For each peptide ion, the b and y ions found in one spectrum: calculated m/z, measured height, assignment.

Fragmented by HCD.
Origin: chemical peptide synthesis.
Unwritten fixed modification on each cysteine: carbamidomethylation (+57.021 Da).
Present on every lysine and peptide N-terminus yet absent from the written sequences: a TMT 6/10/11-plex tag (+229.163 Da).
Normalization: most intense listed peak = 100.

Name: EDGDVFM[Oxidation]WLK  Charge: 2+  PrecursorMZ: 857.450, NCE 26
```
(359.21, 28) (b(1))
(376.28, 71) (y(1))
(474.24, 100) (b(2))
(489.36, 27) (y(2))
(531.26, 4) (b(3))
(646.29, 89) (b(4))
(675.44, 24) (y(3))
(745.36, 29) (b(5))
(822.47, 12) (y(4))
(892.42, 24) (b(6))
(969.54, 15) (y(5))
(1039.46, 18) (b(7))
(1068.61, 35) (y(6))
(1183.64, 3) (y(7))
(1225.54, 12) (b(8))
(1240.66, 41) (y(8))
(1338.62, 20) (b(9))
(1355.69, 12) (y(9))
```

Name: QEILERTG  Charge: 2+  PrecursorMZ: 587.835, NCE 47
```
(177.09, 15) (y(2))
(333.19, 23) (y(3))
(358.23, 32) (b(1))
(462.23, 8) (y(4))
(487.27, 100) (b(2))
(575.31, 8) (y(5))
(600.36, 60) (b(3))
(688.40, 12) (y(6))
(713.44, 15) (b(4))
(817.44, 6) (y(7))
(842.48, 10) (b(5))
```

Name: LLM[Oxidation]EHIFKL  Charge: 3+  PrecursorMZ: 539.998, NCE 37
```
(343.25, 9) (b(1))
(435.24, 42) (b(5)²⁺)
(443.79, 6) (y(5)²⁺)
(456.34, 17) (b(2))
(489.36, 35) (y(2))
(491.78, 4) (b(6)²⁺)
(565.32, 2) (b(7)²⁺)
(603.37, 10) (b(3))
(636.43, 100) (y(3))
(732.42, 24) (b(4))
(749.51, 32) (y(4))
(869.48, 4) (b(5))
(886.57, 2) (y(5))
```

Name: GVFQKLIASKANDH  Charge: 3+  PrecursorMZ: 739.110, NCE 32
```
(156.08, 67) (y(1))
(509.83, 67) (b(5)²⁺)
(566.37, 100) (b(6)²⁺)
(622.91, 100) (b(7)²⁺)
(658.43, 33) (b(8)²⁺)
(971.51, 33) (y(7))
```